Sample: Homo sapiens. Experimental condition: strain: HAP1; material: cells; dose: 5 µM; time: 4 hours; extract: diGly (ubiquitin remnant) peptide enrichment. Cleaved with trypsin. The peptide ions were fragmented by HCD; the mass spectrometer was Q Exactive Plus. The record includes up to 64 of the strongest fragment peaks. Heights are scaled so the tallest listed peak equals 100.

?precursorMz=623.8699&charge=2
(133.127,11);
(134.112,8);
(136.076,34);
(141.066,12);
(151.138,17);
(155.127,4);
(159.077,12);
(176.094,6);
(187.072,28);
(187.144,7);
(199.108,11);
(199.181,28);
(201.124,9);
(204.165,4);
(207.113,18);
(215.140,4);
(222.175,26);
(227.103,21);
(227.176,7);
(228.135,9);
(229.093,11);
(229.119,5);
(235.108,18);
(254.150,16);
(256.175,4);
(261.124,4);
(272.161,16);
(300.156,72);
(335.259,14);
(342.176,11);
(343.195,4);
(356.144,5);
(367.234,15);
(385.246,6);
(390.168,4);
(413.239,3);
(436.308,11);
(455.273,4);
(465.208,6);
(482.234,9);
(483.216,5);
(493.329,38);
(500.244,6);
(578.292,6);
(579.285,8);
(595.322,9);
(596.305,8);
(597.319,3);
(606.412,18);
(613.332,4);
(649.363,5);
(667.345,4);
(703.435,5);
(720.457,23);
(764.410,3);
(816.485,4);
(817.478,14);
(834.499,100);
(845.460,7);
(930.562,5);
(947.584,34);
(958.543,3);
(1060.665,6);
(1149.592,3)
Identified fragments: y1-H2O at 133.127, y1-NH3 at 134.112, y1 at 151.138, a2 at 159.077, b2 at 187.072, TI-CO internal at 187.144, LI-CO internal at 199.181, DL-CO internal at 201.124, y2-H2O at 204.165, TI internal at 215.140, y2 at 222.175, LI internal at 227.176, IN internal at 228.135, NN internal at 229.093, DL internal at 229.119, a3 at 272.161, b3 at 300.156, y3 at 335.259, INN internal at 342.176, a4 at 385.246, b4 at 413.239, y4 at 436.308, y5 at 493.329, y6 at 606.412, y7-NH3 at 703.435, y7 at 720.457, y8-H2O at 816.485, y8-NH3 at 817.478, y8 at 834.499, y9-NH3 at 930.562, y9 at 947.584, y10 at 1060.665
Best candidate: ADLINNLGTIAK[+4.0251], 99%
PTMs: a SILAC label on K12 | Residues whose order the peaks leave open: A1-D2